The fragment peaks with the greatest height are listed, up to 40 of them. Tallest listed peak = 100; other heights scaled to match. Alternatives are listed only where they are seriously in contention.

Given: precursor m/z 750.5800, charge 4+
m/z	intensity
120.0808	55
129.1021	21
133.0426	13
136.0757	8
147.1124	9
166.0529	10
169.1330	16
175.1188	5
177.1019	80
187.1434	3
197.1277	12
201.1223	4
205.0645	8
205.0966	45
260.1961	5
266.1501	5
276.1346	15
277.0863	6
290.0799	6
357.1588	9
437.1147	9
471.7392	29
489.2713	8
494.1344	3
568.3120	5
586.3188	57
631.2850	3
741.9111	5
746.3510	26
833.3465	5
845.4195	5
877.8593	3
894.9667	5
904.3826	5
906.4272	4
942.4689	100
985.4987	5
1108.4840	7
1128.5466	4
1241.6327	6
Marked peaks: {"y1+": 147.1124, "y5+": 489.2713, "y6+": 586.3188, "y7+": 746.3510, "y8+": 845.4195, "y9+": 942.4689, "y9++": 471.7392, "b2+": 205.0966, "b3+": 276.1346, "b9+": 906.4272, "b11+": 1108.4840, "b16++": 877.8593, "y1-H2O+": 129.1021, "y6-H2O+": 568.3120, "a2+": 177.1019, "VP-CO internal": 169.1330, "VP internal": 197.1277, "M(ox)G internal": 205.0645, "PPA internal": 266.1501, "EM(ox) internal": 277.0863, "EC(cam) internal": 290.0799, "PVC(cam) internal": 357.1588, "C(cam)EM(ox) internal": 437.1147, "C(cam)EM(ox)G internal": 494.1344, "imm(F)": 120.0808, "imm(C(cam))": 133.0426}
Putative peptide: GFAGDGKLC(cam)SDIDEC(cam)EM(ox)GVPVC(cam)PPASSK [90%]
PTMs: carbamidomethylation on C9, carbamidomethylation on C15, oxidation on M17 and carbamidomethylation on C22
Calculated mass: 2998.2817 Da
Share of listed intensity explained: 89%
Bonds covered: 11 of 27
Source protein: Pro-epidermal growth factor (EGF, P01133)
Organism: Homo sapiens
Neutral mass: 2998.291 Da

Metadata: The sample comes from Homo sapiens. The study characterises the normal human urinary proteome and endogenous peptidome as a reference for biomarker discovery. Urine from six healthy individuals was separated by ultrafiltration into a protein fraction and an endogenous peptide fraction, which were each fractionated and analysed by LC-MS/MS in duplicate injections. Sample details: material: urine; clinical group: healthy; extract: protein fraction (ultrafiltration retentate, digested); fraction: fraction 6; method: LC-MS/MS, Q Exactive. Note that fragmentation was by HCD.